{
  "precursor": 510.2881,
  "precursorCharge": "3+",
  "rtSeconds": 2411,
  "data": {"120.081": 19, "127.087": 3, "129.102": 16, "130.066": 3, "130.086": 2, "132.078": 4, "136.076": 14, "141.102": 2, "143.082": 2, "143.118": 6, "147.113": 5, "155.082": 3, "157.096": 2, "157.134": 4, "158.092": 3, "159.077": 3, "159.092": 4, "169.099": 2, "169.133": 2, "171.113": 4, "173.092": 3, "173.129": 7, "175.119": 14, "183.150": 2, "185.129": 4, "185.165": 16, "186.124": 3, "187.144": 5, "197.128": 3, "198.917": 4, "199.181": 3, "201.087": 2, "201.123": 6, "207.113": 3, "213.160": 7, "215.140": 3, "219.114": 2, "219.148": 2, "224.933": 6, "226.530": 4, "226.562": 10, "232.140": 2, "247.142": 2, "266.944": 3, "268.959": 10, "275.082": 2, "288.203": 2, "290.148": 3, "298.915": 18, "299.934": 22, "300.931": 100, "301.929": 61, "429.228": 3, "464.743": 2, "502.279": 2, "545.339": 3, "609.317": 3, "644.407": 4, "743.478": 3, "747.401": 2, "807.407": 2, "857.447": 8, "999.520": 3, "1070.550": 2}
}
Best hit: VIVFAAAPDKAEAAR [confident, 99%]
Modifications: none
Elemental formula: C69H113N19O20
Calculated monoisotopic mass: 1527.8409 Da
Bond coverage: 7 of 14
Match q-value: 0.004
Precursor neutral mass: 1527.842 Da
Order not shown by the fragments: V1-I2, P8-A14
Fragment assignments: {"175.119": "y1", "857.447": "y8", "429.228": "y8^2", "464.743": "y9^2", "999.520": "y10", "1070.550": "y11", "609.317": "y12^2", "213.160": "b2", "158.092": "y1-17", "185.165": "a2", "120.081": "imm(F)"}

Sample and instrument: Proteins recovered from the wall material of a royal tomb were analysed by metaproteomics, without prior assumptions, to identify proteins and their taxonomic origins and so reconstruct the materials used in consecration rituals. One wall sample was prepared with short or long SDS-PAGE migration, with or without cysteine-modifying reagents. The protease here was trypsin. Acquisition instrument: Orbitrap Exploris 480.